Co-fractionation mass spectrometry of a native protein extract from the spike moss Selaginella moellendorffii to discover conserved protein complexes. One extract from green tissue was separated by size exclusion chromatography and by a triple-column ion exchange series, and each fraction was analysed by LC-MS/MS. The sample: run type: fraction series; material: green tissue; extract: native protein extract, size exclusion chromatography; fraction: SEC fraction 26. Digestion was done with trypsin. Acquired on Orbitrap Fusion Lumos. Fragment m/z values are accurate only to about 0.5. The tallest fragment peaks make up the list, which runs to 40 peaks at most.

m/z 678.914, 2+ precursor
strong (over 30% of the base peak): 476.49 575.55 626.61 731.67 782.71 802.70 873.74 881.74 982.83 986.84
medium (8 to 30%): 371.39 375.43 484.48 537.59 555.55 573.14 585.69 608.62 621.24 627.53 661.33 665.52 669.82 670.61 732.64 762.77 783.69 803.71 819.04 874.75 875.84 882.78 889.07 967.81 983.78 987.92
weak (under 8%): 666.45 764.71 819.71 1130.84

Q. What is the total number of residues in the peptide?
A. 14 residues in total.

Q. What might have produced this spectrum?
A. {"SGLLLAAGVVTSLR": "almost certain"}

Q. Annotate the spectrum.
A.
375.43 y3
476.49 y4
575.55 y5
731.67 y7
802.70 y8
873.74 y9
986.84 y10
371.39 b4
484.48 b5
555.55 b6
626.61 b7
782.71 b9
881.74 b10
982.83 b11
537.59 b6-H2O
608.62 b7-H2O
665.52 b8-H2O
764.71 b9-H2O
627.53 b7 13C
732.64 y7 13C
783.69 b9 13C
803.71 y8 13C
874.75 y9 13C
882.78 b10 13C
983.78 b11 13C
987.92 y10 13C

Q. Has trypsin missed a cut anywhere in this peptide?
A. Count: 0.

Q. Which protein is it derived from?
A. Trehalase (SELMODRAFT_177119, D8S5R3), residues 496 to 509 (shared; other genes: 3).